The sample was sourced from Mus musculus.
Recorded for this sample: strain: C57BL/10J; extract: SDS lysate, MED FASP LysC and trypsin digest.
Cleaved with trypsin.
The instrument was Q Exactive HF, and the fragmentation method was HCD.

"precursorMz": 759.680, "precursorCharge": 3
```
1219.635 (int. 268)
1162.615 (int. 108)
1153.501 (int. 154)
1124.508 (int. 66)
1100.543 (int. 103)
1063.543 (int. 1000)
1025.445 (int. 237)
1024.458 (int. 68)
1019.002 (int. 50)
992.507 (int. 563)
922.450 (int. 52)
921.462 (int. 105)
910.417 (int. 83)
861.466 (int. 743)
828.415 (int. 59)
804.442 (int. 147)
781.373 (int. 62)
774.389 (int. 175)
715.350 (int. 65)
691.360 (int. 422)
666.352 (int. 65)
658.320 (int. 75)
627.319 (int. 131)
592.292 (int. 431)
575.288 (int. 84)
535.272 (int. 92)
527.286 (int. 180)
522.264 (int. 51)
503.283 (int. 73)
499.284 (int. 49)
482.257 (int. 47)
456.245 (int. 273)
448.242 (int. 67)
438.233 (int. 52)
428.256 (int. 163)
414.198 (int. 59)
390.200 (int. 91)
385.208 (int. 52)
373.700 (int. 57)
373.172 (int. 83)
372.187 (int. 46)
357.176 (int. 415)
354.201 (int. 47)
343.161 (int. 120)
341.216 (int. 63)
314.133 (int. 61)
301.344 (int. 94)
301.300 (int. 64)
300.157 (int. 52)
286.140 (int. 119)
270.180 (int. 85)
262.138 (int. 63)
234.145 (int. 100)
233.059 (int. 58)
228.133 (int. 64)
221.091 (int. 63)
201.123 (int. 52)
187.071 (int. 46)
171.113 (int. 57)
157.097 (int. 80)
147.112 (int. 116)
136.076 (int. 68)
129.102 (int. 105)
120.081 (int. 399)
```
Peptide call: GLRGNEFFCEVDEDYIQDK (probable)
Elemental formula: C99H145N25O35S | Calculated monoisotopic mass: 2276.0056 Da | Matched intensity: 29% | Cleavages seen: 14 of 18 | Observed mass: 2276.018 Da | Specificity: one end was not made by the enzyme | Residues whose order the peaks leave open: G1-L2, R3-E6
Fragment ions: 120.08: immonium F; 129.10: y1-H2O; 136.08: immonium Y; 147.11: y1; 171.11: b2; 262.14: y2; 357.18: internal IQD; 372.19: y3-H2O; 373.17: y3-NH3; 390.20: y3; 503.28: y4; 627.32: b6; 666.35: y5; 774.39: b7; 781.37: y6; 910.42: y7; 921.46: b8; 1024.46: b9; 1025.45: y8; 1124.51: y9; 1153.50: b10